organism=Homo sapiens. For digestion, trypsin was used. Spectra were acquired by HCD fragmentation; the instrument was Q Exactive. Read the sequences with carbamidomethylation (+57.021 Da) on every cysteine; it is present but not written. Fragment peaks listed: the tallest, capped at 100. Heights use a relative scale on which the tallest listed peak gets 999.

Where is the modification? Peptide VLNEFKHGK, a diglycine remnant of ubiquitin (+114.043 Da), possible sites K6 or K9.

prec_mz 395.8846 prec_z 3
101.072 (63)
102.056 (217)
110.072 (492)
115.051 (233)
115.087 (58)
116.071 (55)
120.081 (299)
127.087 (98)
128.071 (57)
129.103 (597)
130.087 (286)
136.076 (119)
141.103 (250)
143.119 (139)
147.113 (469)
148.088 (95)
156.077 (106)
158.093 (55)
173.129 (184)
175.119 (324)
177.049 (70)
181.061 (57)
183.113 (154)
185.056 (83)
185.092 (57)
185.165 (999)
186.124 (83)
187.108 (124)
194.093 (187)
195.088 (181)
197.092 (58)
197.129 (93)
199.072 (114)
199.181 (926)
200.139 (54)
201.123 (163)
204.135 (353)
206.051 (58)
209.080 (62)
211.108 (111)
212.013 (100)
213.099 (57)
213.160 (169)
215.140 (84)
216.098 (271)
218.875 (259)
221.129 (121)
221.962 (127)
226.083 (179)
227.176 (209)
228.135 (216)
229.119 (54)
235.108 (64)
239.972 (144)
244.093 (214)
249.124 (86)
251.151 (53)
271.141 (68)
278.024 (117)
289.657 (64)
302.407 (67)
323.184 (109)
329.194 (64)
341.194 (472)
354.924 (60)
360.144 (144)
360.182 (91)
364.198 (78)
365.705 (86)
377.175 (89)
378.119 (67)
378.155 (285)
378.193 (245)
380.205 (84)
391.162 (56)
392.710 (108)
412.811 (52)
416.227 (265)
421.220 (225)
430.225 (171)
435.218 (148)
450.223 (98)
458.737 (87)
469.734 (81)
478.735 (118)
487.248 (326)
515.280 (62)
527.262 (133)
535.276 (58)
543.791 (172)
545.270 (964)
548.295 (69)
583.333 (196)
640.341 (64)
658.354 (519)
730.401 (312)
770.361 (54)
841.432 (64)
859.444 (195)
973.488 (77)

Checked against y1+ at 147.113, y2+ at 204.135 and y3+ at 341.194: K6 fits, no fit for K9. The modified site is K6, giving VLNEFK(+114.04)HGK.

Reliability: 99%
Peak annotations: 185.165 a2+, 129.103 y1-H2O+, 110.072 immonium H, 341.194 y3+, 147.113 y1+, 204.135 y2+, 487.248 y7++, 730.401 y5+, 120.081 immonium F, 130.087 y1-NH3+, 421.220 y6-H2O++, 102.056 immonium E, 583.333 y4+, 859.444 y6+, 543.791 y8++, 430.225 y6++, 213.160 b2+, 187.108 y2-NH3+, 478.735 y7-NH3++, 323.184 y3-H2O+, 365.705 y5++, 186.124 y2-H2O+, 973.488 y7+, 841.432 y6-H2O+, 535.276 y8-NH3++, 391.162 NEF internal